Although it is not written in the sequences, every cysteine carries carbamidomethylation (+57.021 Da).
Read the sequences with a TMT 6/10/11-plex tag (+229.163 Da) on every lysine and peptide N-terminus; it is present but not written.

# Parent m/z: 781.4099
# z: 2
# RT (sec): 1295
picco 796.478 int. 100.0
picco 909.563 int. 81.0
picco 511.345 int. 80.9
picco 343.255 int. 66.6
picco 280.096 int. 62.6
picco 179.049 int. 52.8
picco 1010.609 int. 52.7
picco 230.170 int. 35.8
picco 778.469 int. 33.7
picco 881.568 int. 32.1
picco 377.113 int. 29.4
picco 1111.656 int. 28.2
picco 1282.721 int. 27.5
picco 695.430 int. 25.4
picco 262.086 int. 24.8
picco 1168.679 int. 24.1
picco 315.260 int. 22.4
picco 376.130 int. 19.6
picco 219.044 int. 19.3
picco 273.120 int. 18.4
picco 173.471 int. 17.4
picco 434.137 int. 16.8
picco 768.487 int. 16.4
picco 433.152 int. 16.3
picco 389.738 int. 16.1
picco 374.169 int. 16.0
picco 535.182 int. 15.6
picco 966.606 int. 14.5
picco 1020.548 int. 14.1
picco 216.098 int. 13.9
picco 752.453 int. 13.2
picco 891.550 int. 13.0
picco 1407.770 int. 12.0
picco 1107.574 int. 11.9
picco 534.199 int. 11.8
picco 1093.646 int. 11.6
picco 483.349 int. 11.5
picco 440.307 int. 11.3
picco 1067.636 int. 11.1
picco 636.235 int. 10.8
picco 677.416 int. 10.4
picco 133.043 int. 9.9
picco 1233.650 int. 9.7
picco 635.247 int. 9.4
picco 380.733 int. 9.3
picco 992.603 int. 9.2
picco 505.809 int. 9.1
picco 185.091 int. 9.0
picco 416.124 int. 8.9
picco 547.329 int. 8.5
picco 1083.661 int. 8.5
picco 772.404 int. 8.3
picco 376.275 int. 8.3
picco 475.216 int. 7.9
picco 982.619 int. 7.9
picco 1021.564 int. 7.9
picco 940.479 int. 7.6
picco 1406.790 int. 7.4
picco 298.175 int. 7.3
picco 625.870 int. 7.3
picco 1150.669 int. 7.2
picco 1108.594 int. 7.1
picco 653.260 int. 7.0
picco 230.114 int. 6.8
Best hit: LPAPSTITTGNTC
Certainty: 0.99
Calculated mass: 1560.8020 Da | Share of listed intensity explained: 82% | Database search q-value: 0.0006 | Precursor neutral mass: 1560.805 Da | Order not shown by the fragments: P4-S5
Fragment assignments: 133.043 imm(C(cam)) | 179.049 y1 | 185.091 internal PS | 216.098 internal NT | 230.170 tag ion | 262.086 y2-18 | 273.120 internal TGN | 280.096 y2 | 315.260 a1 | 343.255 b1 | 374.169 internal TTGN | 376.130 y3-18 | 377.113 y3-17 | 433.152 y4-18 | 434.137 y4-17 | 440.307 b2 | 483.349 a3 | 511.345 b3 | 534.199 y5-18 | 535.182 y5-17 | 635.247 y6-18 | 636.235 y6-17 | 653.260 y6 | 677.416 b5-18 | 695.430 b5 | 768.487 a6 | 772.404 parent-18(2+) | 778.469 b6-18 | 796.478 b6 | 881.568 a7 | 891.550 b7-18 | 909.563 b7 | 982.619 a8 | 992.603 b8-18 | 1010.609 b8 | 1083.661 a9 | 1093.646 b9-18 | 1111.656 b9 | 1150.669 b10-18 | 1168.679 b10 | 1282.721 b11

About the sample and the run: Origin (species): Chlamydomonas reinhardtii. Conditions of this sample: material: extracellular vesicles from culture medium. Proteins were proteolysed with trypsin. Recorded with HCD fragmentation (instrument: Orbitrap Fusion).